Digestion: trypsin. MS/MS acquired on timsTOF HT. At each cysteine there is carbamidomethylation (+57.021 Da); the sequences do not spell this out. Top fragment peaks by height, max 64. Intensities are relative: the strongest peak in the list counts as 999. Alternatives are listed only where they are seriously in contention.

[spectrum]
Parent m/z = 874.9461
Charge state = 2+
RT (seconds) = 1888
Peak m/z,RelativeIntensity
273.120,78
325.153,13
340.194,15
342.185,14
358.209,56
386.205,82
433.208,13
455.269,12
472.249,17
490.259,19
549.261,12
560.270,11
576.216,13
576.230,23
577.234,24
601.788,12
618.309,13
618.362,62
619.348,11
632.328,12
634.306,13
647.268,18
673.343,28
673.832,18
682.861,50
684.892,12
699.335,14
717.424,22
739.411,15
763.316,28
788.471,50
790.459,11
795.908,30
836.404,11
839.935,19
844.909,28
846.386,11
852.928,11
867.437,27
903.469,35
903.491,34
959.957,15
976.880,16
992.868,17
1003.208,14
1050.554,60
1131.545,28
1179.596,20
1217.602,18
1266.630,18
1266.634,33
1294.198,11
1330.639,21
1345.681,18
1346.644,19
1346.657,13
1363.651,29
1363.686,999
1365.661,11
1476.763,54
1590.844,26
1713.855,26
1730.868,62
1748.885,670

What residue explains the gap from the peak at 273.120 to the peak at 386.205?
Gap of 113.085 observed, consistent with residue mass 113.084 for leucine or isoleucine (L/I).

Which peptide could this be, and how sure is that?
ASNIPSEFDAVKAGNTK
Estimated probability: 99%

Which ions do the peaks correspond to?
b3: 273.120
a4: 358.209
b4: 386.205
FDAV internal: 433.208
y5-H2O: 472.249
y5: 490.259
PSEFD internal: 576.230
y6: 618.362
PSEFDA internal: 647.268
y13-H2O++: 673.343
y13-NH3++: 673.832
b7: 699.335
y7: 717.424
y8: 788.471
y15++: 795.908
b8: 846.386
y9: 903.491
y10: 1050.554
b11: 1131.545
y11: 1179.596
y12: 1266.634
b13: 1330.639
y13-H2O: 1345.681
y13-NH3: 1346.657
y13: 1363.686
y14: 1476.763
y15: 1590.844
precursor: 1748.885

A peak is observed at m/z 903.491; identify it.
m/z: 903.491 | Ion: y9 | Description: the last 9 residues (DAVKAGNTK), charge 1+

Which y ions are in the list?
y5, y6, y7, y8, y9, y10, y11, y12, y13, y14 and y15.

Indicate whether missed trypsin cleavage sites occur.
Uncut after K12; total 1.